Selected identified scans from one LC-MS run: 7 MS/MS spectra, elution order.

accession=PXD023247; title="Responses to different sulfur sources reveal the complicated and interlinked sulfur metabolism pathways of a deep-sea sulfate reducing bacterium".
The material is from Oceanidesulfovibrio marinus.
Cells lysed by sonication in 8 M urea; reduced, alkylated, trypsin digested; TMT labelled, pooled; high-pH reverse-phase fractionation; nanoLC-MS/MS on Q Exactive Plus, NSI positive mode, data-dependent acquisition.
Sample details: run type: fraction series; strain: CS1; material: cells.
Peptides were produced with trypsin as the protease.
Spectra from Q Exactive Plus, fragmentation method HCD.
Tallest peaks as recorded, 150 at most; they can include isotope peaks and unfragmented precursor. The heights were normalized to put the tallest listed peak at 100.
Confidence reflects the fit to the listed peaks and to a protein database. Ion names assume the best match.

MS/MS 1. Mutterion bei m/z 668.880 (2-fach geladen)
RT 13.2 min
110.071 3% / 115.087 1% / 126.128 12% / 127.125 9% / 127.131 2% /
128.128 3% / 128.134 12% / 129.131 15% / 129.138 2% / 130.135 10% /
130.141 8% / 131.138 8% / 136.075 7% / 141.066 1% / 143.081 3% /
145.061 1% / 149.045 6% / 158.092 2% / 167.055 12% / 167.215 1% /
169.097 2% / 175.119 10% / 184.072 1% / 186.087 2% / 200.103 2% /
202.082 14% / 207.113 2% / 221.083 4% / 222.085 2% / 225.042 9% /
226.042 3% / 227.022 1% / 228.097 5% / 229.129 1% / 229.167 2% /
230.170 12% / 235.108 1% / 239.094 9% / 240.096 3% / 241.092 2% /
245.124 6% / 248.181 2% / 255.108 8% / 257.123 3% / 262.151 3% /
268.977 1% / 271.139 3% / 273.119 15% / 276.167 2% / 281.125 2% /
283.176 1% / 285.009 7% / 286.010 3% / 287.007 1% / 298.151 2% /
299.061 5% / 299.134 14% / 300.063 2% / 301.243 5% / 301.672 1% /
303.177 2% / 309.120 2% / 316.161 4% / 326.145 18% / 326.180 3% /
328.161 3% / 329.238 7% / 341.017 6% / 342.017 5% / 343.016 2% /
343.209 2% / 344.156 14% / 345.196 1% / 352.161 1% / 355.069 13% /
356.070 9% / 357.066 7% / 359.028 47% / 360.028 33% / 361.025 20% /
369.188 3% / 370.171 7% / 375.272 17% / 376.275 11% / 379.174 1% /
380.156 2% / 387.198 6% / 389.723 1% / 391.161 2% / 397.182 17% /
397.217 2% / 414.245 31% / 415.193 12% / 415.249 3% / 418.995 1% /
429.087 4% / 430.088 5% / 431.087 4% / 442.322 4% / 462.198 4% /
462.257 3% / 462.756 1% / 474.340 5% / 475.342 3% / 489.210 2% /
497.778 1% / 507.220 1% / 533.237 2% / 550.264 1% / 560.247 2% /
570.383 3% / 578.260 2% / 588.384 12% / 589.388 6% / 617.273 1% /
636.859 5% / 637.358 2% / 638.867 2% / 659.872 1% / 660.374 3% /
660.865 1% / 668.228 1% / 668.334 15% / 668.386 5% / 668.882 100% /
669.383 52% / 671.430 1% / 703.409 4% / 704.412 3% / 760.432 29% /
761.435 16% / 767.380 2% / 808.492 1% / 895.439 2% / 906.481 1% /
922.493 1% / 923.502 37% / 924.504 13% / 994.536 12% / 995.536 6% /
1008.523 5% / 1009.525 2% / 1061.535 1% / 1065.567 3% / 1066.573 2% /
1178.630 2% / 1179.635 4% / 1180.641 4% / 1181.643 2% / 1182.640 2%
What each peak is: 175.119: y1, 343.209: y3, 414.245: y4, 767.380: y7, 895.439: y8, 1008.523: y9, 329.238: b1, 442.322: b2, 570.383: b3, 671.430: b4, 808.492: b5, 923.502: b6, 462.257: b6(2+), 497.778: b7(2+), 158.092: y1-17, 229.129: y2-17, 326.180: y3-17, 397.217: y4-17, 906.481: b6-17, 301.243: a1, 659.872: p-18(2+), 660.374: p-17(2+), 668.882: p(2+), 110.071: immonium H, 230.170: tag ion, 126.128: tag reporter, 127.125: tag reporter, 127.131: tag reporter, 128.128: tag reporter, 128.134: tag reporter, 129.131: tag reporter, 129.138: tag reporter, 130.135: tag reporter, 130.141: tag reporter, 131.138: tag reporter, 415.249: y4+i, 462.756: b6(2+)+i, 669.383: p(2+)+i, 924.504: b6+i, 1009.525: y9+i
Leading candidate: [TMT6plex]-VLQTHDAPAR [99%]

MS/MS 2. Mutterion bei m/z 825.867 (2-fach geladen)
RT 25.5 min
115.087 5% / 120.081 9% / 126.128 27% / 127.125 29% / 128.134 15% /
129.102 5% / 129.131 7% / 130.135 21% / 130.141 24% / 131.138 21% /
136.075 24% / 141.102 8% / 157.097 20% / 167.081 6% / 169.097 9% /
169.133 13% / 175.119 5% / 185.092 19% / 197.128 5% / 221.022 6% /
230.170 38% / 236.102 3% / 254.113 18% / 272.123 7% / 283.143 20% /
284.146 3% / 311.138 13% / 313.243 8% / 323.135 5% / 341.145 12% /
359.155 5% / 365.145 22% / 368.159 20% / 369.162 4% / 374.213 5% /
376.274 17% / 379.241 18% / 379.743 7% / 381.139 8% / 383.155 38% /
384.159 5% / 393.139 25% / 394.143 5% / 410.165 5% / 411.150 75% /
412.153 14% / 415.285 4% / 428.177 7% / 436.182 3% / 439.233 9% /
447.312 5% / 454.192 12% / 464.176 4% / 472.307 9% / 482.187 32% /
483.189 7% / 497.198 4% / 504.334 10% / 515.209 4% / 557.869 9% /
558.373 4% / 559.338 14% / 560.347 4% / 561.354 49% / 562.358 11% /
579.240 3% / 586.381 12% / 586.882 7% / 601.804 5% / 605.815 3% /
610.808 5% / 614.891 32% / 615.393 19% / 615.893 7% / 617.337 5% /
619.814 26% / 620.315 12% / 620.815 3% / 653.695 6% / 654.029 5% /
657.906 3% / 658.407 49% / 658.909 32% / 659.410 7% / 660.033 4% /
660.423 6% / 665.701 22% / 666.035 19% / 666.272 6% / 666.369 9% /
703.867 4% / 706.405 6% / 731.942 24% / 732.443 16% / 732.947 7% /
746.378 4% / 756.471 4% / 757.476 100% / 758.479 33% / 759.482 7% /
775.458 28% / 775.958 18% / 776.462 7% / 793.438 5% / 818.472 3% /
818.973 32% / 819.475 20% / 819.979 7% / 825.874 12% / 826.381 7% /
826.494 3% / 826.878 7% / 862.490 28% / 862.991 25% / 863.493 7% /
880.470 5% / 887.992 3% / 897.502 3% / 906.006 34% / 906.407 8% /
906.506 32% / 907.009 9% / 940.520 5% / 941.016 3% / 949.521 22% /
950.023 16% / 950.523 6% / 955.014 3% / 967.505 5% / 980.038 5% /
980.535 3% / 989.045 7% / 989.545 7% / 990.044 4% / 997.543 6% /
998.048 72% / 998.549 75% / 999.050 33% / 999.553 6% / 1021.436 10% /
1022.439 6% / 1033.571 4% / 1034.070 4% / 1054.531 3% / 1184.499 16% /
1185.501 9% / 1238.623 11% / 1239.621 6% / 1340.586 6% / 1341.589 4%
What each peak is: 175.119: y1, 374.213: y3, 617.337: y6, 746.378: y7, 906.407: y8, 1021.436: y9, 1184.499: y10, 1340.586: y12, 311.138: b2, 368.159: b3, 283.143: a2, 120.081: immonium F, 136.075: immonium Y, 126.128: tag reporter, 127.125: tag reporter, 128.134: tag reporter, 129.131: tag reporter, 130.135: tag reporter, 130.141: tag reporter, 131.138: tag reporter, 284.146: a2+i, 369.162: b3+i, 1022.439: y9+i, 1185.501: y10+i, 1341.589: y12+i
Leading candidate: YFGVYDC[Carbamidomethyl]ESGVAQR [90%]

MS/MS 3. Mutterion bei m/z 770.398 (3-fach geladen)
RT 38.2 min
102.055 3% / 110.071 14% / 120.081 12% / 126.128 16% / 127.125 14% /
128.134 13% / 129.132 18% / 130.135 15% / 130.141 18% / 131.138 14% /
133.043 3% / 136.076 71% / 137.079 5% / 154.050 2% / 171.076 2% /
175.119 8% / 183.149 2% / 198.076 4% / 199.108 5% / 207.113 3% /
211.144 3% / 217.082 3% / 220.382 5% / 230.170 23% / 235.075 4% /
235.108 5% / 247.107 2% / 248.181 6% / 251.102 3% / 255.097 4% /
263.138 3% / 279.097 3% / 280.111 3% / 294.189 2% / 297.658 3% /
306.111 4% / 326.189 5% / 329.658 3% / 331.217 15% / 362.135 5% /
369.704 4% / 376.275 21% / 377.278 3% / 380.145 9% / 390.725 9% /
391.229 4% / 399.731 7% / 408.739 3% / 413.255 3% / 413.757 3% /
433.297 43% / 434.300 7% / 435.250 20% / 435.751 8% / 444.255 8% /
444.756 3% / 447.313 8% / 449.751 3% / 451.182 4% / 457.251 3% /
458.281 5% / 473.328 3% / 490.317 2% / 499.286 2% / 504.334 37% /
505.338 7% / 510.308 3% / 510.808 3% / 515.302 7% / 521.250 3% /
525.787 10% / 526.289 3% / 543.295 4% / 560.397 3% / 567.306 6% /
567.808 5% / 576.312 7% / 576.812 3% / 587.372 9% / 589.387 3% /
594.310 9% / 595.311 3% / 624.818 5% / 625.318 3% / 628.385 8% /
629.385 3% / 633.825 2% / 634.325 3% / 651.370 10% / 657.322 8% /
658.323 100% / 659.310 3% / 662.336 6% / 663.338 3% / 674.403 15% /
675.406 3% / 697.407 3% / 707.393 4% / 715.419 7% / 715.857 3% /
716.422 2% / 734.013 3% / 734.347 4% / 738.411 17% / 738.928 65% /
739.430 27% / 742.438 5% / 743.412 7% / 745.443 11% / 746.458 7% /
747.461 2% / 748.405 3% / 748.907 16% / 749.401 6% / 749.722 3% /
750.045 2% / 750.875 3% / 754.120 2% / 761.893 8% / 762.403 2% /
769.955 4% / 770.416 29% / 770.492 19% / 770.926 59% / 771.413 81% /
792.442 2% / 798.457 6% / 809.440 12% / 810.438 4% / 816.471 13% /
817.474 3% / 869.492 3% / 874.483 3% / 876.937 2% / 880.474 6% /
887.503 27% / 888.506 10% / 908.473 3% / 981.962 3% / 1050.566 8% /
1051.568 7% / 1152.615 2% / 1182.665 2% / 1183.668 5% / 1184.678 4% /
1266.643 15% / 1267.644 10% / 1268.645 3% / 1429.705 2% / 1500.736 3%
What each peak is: 376.275: y1, 433.297: y2, 504.334: y3, 651.370: y4, 326.189: y4(2+), 369.704: y5(2+), 809.440: y6, 880.474: y7, 515.302: b3, 628.385: b4, 715.419: b5, 816.471: b6, 887.503: b7, 1050.566: b8, 1266.643: b10, 1429.705: b11, 1500.736: b12, 587.372: y4-64, 294.189: y4-64(2+), 674.403: y5-64, 745.443: y6-64, 697.407: b5-18, 798.457: b6-18, 869.492: b7-18, 306.111: internal ASM[Oxidation], 362.135: internal YTD-18, 380.145: internal YTD, 451.182: internal AYTD, 102.055: immonium E, 136.076: immonium Y, 230.170: tag ion, 126.128: tag reporter, 127.125: tag reporter, 128.134: tag reporter, 129.132: tag reporter, 130.135: tag reporter, 130.141: tag reporter, 131.138: tag reporter, 137.079: immonium Y+i, 377.278: y1+i, 434.300: y2+i, 505.338: y3+i, 629.385: b4+i, 675.406: y5-64+i, 716.422: b5+i, 810.438: y6+i, 817.474: b6+i, 888.506: b7+i, 1051.568: b8+i, 1267.644: b10+i, 1268.645: b10+2i
Leading candidate: [TMT6plex]-GVELSTAYTDYAASM[Oxidation]AGK[TMT6plex] [99%]

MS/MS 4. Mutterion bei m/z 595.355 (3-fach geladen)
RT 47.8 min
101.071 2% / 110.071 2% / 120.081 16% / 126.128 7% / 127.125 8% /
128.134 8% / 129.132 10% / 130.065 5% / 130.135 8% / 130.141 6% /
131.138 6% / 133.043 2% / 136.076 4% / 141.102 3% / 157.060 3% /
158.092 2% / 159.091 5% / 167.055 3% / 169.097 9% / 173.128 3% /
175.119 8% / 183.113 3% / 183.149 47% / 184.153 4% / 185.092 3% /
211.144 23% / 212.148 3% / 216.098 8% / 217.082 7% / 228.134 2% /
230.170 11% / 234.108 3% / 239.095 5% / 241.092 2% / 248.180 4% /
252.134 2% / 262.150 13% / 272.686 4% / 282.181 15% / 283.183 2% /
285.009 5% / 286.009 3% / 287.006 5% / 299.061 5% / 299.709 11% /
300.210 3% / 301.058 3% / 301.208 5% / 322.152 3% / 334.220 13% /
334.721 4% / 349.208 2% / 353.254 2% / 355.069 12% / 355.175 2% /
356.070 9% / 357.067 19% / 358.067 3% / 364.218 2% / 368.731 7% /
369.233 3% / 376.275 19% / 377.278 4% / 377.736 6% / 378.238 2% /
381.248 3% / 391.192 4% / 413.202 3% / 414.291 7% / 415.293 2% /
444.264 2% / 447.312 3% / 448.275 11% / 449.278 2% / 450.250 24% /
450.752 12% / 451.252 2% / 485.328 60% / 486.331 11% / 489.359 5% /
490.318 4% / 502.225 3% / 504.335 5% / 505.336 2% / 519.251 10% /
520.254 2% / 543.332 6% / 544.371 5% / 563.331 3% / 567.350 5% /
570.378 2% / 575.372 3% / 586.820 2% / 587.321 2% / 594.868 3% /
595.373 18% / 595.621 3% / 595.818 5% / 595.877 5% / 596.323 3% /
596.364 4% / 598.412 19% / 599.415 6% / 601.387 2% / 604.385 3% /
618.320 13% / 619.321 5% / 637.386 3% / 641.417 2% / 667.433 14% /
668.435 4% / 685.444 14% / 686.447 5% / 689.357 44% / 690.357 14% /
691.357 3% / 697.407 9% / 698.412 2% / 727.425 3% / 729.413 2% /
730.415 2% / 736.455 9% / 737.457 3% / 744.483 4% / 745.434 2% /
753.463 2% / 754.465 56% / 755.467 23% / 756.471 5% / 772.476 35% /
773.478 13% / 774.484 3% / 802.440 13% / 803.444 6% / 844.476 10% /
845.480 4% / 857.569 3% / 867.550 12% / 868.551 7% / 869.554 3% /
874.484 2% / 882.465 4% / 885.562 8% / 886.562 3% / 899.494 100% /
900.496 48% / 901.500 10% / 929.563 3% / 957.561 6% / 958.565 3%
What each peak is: 175.119: y1, 262.150: y2, 391.192: y3, 519.251: y4, 618.320: y5, 689.357: y6, 802.440: y7, 899.494: y8, 450.250: y8(2+), 301.208: b1, 414.291: b2, 485.328: b3, 598.412: b4, 685.444: b5, 772.476: b6, 885.562: b7, 158.092: y1-17, 502.225: y4-17, 882.465: y8-17, 667.433: b5-18, 754.465: b6-18, 867.550: b7-18, 744.483: a6, 857.569: a7, 183.149: internal IP-28, 211.144: internal IP, 217.082: internal ES, 228.134: internal VQ, 282.181: internal PIA, 381.248: internal PIAV, 101.071: immonium Q, 230.170: tag ion, 126.128: tag reporter, 127.125: tag reporter, 128.134: tag reporter, 129.132: tag reporter, 130.135: tag reporter, 130.141: tag reporter, 131.138: tag reporter, 184.153: internal IP-28+i, 212.148: internal IP+i, 283.183: internal PIA+i, 415.293: b2+i, 450.752: y8(2+)+i, 451.252: y8(2+)+2i, 486.331: b3+i, 520.254: y4+i, 599.415: b4+i, 619.321: y5+i, 668.435: b5-18+i, 686.447: b5+i, 690.357: y6+i, 691.357: y6+2i, 755.467: b6-18+i, 756.471: b6-18+2i, 773.478: b6+i, 774.484: b6+2i, 803.444: y7+i, 868.551: b7-18+i, 869.554: b7-18+2i, 886.562: b7+i, 900.496: y8+i, 901.500: y8+2i
Leading candidate: [TMT6plex]-ALAISSIPIAVQESR [99%]

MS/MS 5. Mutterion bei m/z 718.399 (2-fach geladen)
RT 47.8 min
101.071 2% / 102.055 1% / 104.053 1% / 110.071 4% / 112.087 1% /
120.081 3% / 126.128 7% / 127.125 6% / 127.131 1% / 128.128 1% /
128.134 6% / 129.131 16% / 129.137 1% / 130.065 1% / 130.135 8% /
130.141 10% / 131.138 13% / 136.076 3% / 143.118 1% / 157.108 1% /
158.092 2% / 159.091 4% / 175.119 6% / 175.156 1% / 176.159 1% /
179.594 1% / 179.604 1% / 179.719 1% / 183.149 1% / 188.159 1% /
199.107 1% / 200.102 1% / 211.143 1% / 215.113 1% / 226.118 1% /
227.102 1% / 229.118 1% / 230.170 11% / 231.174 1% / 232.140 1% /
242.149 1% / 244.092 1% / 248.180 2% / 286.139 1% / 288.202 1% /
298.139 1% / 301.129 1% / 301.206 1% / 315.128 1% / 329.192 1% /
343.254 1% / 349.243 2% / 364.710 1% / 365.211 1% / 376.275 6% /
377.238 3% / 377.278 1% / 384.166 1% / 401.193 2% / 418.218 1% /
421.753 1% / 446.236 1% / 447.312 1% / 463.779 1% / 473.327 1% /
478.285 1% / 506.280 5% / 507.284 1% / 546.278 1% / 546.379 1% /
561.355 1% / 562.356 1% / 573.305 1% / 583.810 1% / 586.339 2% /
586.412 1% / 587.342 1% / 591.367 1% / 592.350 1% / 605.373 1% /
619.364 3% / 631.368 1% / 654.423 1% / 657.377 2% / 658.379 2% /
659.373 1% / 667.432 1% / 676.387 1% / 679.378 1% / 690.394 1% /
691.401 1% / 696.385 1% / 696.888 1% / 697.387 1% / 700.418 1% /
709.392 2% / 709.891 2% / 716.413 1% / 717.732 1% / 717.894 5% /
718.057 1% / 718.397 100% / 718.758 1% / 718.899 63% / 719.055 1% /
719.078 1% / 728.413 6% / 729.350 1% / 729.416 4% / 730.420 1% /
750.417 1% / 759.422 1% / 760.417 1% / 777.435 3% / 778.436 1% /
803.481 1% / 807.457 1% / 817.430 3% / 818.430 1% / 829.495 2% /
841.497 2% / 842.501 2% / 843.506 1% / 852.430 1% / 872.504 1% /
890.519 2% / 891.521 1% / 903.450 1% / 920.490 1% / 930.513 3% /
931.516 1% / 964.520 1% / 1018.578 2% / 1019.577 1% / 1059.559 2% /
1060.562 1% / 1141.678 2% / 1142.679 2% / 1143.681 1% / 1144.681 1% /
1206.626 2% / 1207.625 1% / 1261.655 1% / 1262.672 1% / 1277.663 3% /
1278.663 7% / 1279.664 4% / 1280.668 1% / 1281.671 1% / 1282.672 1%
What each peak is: 175.119: y1, 232.140: y2, 418.218: y3, 546.278: y4, 817.430: y7, 930.513: y8, 1059.559: y9, 377.238: b1, 506.280: b2, 619.364: b3, 676.387: b4, 777.435: b5, 890.519: b6, 1018.578: b7, 157.108: y1-18, 158.092: y1-17, 215.113: y2-17, 401.193: y3-17, 759.422: b5-18, 872.504: b6-18, 349.243: a1, 478.285: a2, 591.367: a3, 709.392: p-18(2+), 709.891: p-17(2+), 718.397: p(2+), 101.071: immonium Q, 102.055: immonium E, 112.087: immonium R-17, 120.081: immonium F, 159.091: immonium W, 230.170: tag ion, 126.128: tag reporter, 127.125: tag reporter, 127.131: tag reporter, 128.128: tag reporter, 128.134: tag reporter, 129.131: tag reporter, 129.137: tag reporter, 130.135: tag reporter, 130.141: tag reporter, 131.138: tag reporter, 231.174: tag ion+i, 507.284: b2+i, 718.899: p(2+)+i, 778.436: b5+i, 818.430: y7+i, 891.521: b6+i, 931.516: y8+i, 1019.577: b7+i, 1060.562: y9+i
Leading candidate: [TMT6plex]-FEIGTIQWGR [99%]

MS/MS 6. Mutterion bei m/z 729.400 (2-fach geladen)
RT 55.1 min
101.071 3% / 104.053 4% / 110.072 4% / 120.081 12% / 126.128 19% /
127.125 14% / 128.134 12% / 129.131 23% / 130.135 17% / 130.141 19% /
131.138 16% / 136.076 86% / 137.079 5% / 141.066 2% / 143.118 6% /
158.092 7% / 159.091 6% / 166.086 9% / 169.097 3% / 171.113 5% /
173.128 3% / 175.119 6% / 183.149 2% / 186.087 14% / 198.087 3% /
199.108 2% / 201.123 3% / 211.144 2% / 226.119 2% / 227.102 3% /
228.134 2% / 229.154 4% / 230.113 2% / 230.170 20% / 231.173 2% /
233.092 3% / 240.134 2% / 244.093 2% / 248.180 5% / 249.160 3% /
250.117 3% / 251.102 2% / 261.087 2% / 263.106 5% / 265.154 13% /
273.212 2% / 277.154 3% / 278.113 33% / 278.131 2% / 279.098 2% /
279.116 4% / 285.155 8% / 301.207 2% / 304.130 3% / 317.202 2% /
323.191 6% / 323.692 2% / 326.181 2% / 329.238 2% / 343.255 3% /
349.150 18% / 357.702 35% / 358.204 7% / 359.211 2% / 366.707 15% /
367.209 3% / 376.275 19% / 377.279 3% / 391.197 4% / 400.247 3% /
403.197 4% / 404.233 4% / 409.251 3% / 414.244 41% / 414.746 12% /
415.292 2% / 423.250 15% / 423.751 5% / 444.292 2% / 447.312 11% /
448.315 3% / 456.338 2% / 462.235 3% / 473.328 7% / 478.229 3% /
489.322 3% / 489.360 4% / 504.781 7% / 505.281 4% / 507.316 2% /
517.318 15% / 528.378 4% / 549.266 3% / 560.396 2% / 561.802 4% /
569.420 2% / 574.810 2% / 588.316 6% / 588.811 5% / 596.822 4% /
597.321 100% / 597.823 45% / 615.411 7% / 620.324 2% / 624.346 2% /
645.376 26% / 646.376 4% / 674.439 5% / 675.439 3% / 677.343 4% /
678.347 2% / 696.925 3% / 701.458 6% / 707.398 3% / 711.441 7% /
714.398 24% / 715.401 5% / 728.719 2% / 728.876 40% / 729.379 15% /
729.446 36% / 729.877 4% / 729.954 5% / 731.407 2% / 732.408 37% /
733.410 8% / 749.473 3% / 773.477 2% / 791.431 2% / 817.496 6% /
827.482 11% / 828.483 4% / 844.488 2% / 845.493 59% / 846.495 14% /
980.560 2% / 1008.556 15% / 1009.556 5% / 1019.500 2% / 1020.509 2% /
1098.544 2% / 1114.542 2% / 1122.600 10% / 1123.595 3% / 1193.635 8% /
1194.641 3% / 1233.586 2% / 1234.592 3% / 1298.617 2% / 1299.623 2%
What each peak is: 166.086: y1, 265.154: y2, 317.202: b1, 404.233: b2, 517.318: b3, 645.376: b4, 732.408: b5, 845.493: b6, 1008.556: b7, 1122.600: b8, 1193.635: b9, 714.398: b5-18, 827.482: b6-18, 489.322: a3, 817.496: a6, 980.560: a7, 285.155: internal NAV, 349.150: internal YNA, 391.197: internal LYN, 462.235: internal LYNA, 478.229: internal SLYN, 101.071: immonium Q, 120.081: immonium F, 136.076: immonium Y, 230.170: tag ion, 126.128: tag reporter, 127.125: tag reporter, 128.134: tag reporter, 129.131: tag reporter, 130.135: tag reporter, 130.141: tag reporter, 131.138: tag reporter, 137.079: immonium Y+i, 231.173: tag ion+i, 646.376: b4+i, 715.401: b5-18+i, 733.410: b5+i, 828.483: b6-18+i, 846.495: b6+i, 1009.556: b7+i, 1123.595: b8+i, 1194.641: b9+i
Leading candidate: [TMT6plex]-SSIQSLYNAVF [99%]

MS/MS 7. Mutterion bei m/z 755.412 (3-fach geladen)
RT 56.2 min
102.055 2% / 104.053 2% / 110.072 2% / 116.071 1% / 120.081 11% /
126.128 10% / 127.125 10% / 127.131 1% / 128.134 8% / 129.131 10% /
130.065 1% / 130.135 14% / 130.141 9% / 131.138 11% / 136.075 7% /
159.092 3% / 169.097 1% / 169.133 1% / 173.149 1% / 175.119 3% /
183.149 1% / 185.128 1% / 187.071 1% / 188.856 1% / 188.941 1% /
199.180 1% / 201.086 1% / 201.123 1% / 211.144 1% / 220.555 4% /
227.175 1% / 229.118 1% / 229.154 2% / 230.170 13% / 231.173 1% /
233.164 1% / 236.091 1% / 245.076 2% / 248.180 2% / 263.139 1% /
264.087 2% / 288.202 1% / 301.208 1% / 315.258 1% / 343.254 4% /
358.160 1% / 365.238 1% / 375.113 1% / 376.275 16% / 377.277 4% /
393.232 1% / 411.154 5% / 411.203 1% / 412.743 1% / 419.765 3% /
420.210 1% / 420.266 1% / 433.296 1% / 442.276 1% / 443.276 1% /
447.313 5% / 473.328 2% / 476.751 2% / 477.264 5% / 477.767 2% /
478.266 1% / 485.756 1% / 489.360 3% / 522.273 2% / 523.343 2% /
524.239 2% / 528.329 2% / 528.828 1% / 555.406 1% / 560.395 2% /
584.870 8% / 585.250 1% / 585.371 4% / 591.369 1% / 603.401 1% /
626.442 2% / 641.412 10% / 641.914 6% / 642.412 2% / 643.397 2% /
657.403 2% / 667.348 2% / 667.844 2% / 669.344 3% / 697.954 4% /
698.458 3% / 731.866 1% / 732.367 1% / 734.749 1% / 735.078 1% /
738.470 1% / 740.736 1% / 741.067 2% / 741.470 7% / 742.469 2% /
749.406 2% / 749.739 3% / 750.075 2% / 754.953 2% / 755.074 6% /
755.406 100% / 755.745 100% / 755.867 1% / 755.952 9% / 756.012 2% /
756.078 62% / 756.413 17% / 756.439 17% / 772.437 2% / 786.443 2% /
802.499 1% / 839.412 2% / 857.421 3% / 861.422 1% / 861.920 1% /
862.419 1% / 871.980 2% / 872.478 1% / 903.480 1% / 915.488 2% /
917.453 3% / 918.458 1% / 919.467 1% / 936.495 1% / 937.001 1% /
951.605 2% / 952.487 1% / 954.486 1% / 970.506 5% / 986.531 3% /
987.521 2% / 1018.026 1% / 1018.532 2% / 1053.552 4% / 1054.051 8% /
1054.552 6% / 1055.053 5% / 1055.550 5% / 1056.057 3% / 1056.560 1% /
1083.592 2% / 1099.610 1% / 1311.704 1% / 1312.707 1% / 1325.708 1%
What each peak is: 376.275: y1, 489.360: y2, 603.401: y3, 802.499: y5, 477.264: y6(2+), 871.980: y13(2+), 936.495: y14(2+), 393.232: b1, 522.273: b2, 669.344: b3, 857.421: b5, 970.506: b6, 1083.592: b7, 1311.704: b9, 839.412: b5-18, 952.487: b6-18, 365.238: a1, 749.406: p-18(3+), 755.406: p(3+), 102.055: immonium E, 120.081: immonium F, 136.075: immonium Y, 230.170: tag ion, 126.128: tag reporter, 127.125: tag reporter, 127.131: tag reporter, 128.134: tag reporter, 129.131: tag reporter, 130.135: tag reporter, 130.141: tag reporter, 131.138: tag reporter, 231.173: tag ion+i, 377.277: y1+i, 477.767: y6(2+)+i, 478.266: y6(2+)+2i, 749.739: p-18(3+)+i, 750.075: p-18(3+)+2i, 755.745: p(3+)+i, 872.478: y13(2+)+i, 937.001: y14(2+)+i, 1312.707: b9+i
Leading candidate: [TMT6plex]-YEFSTIILDEAQNIK[TMT6plex] with a sodium ion in place of a proton (+21.982 Da); the site is not settled [90%]